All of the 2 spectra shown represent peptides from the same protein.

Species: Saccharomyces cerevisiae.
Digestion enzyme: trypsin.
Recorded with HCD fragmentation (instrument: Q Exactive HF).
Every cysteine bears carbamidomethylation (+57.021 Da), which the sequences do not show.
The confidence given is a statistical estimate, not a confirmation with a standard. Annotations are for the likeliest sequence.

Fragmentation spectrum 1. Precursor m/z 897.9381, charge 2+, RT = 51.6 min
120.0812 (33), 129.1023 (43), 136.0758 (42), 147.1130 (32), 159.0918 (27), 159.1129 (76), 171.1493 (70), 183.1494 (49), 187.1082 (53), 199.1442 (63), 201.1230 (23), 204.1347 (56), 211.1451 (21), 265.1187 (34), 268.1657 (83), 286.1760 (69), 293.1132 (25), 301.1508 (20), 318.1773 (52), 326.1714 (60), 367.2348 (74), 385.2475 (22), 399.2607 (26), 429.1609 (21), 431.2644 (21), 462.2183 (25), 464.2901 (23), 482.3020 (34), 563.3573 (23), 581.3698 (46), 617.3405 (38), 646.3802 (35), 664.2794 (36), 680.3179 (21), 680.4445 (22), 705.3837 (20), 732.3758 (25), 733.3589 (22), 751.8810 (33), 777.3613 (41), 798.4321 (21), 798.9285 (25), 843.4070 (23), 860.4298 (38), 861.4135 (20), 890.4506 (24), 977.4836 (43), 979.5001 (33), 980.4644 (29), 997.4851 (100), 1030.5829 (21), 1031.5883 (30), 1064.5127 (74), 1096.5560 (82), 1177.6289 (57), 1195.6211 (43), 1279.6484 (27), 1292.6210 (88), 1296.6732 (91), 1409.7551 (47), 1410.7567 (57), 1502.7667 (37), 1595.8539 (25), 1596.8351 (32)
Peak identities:
- 147.11: y1
- 462.22: y4
- 664.28: y6
- 777.36: y7
- 890.45: y8
- 977.48: y9
- 1064.51: y10
- 1292.62: y12
- 1502.77: y14
- 751.88: y14^2
- 293.11: b2
- 129.10: y1-18
- 265.12: a2
- 326.17: internal-PID
- 136.08: Y immonium
Proposed peptide: YEPIDLSSILSDGEEK, very high, 99%

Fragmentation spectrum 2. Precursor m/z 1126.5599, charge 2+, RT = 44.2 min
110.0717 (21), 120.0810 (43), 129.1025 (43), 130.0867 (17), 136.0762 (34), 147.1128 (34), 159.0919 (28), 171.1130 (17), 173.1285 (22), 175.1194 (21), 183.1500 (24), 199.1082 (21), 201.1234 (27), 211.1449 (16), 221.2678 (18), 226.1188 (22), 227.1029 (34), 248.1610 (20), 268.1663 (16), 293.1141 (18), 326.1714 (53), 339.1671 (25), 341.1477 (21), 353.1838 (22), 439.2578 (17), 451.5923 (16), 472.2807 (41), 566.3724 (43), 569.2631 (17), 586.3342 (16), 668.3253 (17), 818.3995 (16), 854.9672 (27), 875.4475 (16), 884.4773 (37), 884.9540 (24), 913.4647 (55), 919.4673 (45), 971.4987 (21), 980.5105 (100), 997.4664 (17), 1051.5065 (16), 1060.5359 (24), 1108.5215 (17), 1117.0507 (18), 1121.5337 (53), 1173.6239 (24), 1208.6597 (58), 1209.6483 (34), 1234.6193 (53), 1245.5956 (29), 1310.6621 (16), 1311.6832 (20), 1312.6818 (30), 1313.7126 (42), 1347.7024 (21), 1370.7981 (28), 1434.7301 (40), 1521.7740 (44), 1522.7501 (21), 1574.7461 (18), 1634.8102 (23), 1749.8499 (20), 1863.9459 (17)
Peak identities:
- 147.11: y1
- 248.16: y2
- 919.47: y8
- 1121.53: y10
- 1234.62: y11
- 1347.70: y12
- 1434.73: y13
- 1521.77: y14
- 875.45: y16^2
- 980.51: y18^2
- 293.11: b2
- 818.40: b7
- 129.10: y1-18
- 130.09: y1-17
- 971.50: y18-18^2
- 326.17: internal-PID
- 439.26: internal-PIDL
- 136.08: Y immonium
Proposed peptide: YEPIDLSSILSDGEEKEVTK, very high, 99%

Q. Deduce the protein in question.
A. Protein SCP160 (SCP160, P06105).

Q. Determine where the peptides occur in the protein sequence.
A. YEPIDLSSILSDGEEK (1102-1117), YEPIDLSSILSDGEEKEVTK (1102-1121).

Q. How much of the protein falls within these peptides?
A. 2%, that is 20 of 1222 residues.